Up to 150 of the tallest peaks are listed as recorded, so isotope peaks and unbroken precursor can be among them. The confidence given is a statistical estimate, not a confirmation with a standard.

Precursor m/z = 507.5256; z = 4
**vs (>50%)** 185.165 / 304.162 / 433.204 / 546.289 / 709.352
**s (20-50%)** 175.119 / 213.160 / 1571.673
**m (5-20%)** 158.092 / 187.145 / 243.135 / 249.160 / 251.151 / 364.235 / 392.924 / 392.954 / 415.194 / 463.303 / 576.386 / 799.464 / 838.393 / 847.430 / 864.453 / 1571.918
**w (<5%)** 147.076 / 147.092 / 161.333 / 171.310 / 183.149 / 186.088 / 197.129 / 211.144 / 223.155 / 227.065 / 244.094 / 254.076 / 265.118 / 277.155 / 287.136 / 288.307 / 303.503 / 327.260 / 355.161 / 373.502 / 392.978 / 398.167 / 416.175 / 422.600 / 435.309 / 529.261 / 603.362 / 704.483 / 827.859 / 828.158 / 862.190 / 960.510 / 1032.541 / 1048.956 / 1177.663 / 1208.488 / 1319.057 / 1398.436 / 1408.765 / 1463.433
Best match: VILHLKEDQLEYLEER 99%
Mods: none | Monoisotopic mass: 2026.0735 Da | Error: -0.1 ppm | Intensity explained: 74% | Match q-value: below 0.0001 | Protein match: Putative heat shock protein (A0A3Q0KHG3) | Protein positions: 180-195 | Residues whose order the peaks leave open: V1-I2, L3-H4, E7-L10
Fragment matches: y1 +R = 175.119; y2 +E = 304.162; y3 +E = 433.204; y4 +L = 546.289; y5 +Y = 709.352; y6 +E = 838.393; b2 +VI = 213.160; b4 +LH = 463.303; b5 +L = 576.386; b6 +K = 704.483; y1-NH3 = 158.092; y2-NH3 = 287.136; y3-H2O = 415.194; y3-NH3 = 416.175; y4-NH3 = 529.261; a2 = 185.165; a4 = 435.309; int(LH-CO) = 223.155; int(LE) = 243.135; int(DQ) = 244.094; int(YL-CO) = 249.160; int(LH) = 251.151; int(YL) = 277.155; int(ILH) = 364.235

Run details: Species sampled: Schistosoma mansoni. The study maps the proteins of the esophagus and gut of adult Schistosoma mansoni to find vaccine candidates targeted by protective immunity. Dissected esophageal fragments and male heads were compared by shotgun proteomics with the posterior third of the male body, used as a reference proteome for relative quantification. Sample details: material: esophageal fragment; time: adult, 45 days after mouse infection. Proteins were cut into peptides with trypsin.